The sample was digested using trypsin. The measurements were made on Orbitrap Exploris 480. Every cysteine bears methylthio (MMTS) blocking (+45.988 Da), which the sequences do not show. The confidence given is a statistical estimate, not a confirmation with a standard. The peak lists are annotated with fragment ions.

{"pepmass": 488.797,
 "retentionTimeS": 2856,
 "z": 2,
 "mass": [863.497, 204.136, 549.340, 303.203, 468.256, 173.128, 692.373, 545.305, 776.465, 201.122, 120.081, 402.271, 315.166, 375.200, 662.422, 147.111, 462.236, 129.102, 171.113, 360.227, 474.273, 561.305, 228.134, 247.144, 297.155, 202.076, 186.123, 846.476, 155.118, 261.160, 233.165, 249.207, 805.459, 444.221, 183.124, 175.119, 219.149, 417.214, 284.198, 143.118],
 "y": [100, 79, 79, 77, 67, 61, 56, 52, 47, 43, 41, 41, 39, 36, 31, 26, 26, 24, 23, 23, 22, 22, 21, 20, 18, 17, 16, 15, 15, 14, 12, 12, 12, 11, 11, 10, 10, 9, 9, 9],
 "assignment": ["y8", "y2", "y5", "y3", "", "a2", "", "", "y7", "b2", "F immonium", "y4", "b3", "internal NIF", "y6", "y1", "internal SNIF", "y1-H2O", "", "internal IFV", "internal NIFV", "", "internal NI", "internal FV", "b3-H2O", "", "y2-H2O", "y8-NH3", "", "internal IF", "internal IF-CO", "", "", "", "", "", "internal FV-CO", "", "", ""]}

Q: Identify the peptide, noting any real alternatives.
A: LSNIFVVGK (99%)

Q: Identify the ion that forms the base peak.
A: Assignment for m/z 863.497: y8, i.e. the last 8 residues (SNIFVVGK), charge 1+.

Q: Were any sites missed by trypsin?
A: None were missed.

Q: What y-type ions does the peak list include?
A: y1, y2, y3, y4, y5, y6, y7 and y8.

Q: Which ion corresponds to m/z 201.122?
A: You are looking at b2 at m/z 201.122, which corresponds to the first 2 residues (LS), charge 1+.